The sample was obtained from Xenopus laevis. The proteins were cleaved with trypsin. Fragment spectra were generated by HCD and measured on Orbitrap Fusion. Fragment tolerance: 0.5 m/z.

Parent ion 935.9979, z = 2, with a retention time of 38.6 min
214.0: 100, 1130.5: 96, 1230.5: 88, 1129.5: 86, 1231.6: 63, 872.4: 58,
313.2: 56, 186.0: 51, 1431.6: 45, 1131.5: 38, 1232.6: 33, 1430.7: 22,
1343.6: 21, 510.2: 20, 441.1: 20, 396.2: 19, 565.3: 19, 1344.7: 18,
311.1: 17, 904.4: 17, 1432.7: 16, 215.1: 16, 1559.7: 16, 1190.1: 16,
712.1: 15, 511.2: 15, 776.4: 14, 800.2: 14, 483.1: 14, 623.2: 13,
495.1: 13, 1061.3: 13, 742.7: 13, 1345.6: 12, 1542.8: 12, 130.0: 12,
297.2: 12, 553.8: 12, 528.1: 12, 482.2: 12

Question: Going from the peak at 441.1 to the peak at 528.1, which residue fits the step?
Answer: That is a gap of 87.0, so it matches serine (S) (residue mass 87.0).

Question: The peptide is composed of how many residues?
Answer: Its length is 17 residues.

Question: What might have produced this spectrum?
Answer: NVVQSITPQQQTESIAK
Confidence in the match: 0.99
Could also be: n/a

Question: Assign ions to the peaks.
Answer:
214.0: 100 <b(2)>, 1130.5: 96 <?>, 1230.5: 88 <y(11)>, 1129.5: 86 <y(10)>, 1231.6: 63 <y(11) iso1>, 872.4: 58 <?>,
313.2: 56 <b(3) or y(3)-H2O>, 186.0: 51 <a(2)>, 1431.6: 45 <?>, 1131.5: 38 <?>, 1232.6: 33 <?>, 1430.7: 22 <y(13)>,
1343.6: 21 <y(12)>, 510.2: 20 <b(5)-H2O>, 441.1: 20 <b(4)>, 396.2: 19 <?>, 565.3: 19 <y(10) 2+>, 1344.7: 18 <y(12) iso1>,
311.1: 17 <?>, 904.4: 17 <y(8)>, 1432.7: 16 <?>, 215.1: 16 <?>, 1559.7: 16 <?>, 1190.1: 16 <?>,
712.1: 15 <?>, 511.2: 15 <?>, 776.4: 14 <y(7)>, 800.2: 14 <?>, 483.1: 14 <?>, 623.2: 13 <b(6)-H2O>,
495.1: 13 <?>, 1061.3: 13 <?>, 742.7: 13 <?>, 1345.6: 12 <?>, 1542.8: 12 <?>, 130.0: 12 <y(1)-NH3>,
297.2: 12 <?>, 553.8: 12 <?>, 528.1: 12 <b(5)>, 482.2: 12 <?>

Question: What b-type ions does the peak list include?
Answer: b2, b4 and b5.

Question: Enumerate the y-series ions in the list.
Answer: y7, y8, y10, y11, y12 and y13.

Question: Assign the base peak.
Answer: The peak at m/z 214.0 is assigned to b(2), which represents the first 2 residues (NV), charge 1+.

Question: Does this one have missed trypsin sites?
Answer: None.